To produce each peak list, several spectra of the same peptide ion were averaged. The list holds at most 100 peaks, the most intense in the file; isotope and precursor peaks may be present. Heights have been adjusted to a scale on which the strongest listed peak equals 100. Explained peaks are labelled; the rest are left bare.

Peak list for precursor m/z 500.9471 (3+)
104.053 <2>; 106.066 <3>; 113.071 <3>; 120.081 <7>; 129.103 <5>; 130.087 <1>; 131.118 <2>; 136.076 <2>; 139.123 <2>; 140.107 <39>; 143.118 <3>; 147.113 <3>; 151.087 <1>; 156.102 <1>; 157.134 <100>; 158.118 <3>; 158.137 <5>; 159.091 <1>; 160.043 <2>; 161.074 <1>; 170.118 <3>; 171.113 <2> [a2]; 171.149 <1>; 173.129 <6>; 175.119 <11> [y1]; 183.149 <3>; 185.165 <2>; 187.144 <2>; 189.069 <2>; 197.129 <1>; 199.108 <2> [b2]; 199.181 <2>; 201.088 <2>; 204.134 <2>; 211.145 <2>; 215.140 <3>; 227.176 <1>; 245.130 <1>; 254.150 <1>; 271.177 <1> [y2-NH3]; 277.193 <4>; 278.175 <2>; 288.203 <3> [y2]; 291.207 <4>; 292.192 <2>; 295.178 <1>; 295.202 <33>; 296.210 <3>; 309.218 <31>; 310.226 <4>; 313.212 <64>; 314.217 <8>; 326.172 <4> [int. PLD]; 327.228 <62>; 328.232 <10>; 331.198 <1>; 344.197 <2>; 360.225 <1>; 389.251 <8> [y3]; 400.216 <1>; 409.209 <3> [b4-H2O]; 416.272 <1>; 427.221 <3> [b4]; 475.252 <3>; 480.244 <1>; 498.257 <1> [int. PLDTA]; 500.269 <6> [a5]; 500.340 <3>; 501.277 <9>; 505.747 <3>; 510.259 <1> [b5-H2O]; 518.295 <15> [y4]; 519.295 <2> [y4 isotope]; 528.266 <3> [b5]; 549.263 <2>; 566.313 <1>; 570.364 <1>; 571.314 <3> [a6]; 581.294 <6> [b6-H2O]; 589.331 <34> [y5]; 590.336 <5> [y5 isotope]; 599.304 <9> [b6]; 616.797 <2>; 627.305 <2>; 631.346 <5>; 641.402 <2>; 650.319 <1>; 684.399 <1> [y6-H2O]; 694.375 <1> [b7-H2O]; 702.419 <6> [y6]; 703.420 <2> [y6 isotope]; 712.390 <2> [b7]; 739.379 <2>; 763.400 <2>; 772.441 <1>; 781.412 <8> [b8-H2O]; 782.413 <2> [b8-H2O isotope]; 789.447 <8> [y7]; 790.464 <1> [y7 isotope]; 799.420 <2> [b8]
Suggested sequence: TPLDTALSLAETIR
Match confidence: 0.99
Molecular formula: C65H113N17O23
Calculated monoisotopic mass: 1499.8195 Da
Explained intensity: 24%
Cleavages seen: 11 of 13
Protein match: Diguanylate cyclase DgcM (dgcM, P77302)

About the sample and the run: Origin (species): Escherichia coli. Precursor fragmentation: HCD.